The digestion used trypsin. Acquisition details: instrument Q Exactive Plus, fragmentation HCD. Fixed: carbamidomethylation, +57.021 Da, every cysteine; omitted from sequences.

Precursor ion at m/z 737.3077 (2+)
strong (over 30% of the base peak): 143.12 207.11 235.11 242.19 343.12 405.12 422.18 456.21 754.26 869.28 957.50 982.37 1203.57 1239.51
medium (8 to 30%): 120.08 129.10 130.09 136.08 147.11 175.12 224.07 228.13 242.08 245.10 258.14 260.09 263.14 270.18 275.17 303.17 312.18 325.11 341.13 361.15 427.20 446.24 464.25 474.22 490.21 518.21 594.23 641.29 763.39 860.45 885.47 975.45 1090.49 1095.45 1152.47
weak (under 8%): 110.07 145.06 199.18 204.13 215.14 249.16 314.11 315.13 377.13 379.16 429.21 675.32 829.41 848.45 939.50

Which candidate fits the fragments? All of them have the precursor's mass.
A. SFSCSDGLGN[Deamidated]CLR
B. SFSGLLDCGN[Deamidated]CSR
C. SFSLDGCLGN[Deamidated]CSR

It's B: SFSGLLDCGN[Deamidated]CSR. b and y ions matched in the spectrum: 4 for A, 11 for B and 6 for C.

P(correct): 98%
Peak annotations: 175.12 y1; 422.18 y3; 594.23 y5; 754.26 y6; 869.28 y7; 982.37 y8; 1095.45 y9; 1152.47 y10; 1239.51 y11; 235.11 b2; 379.16 b4; 361.15 b4-H2O; 207.11 a2; 145.06 int SG; 258.14 int SGL; 120.08 imm. F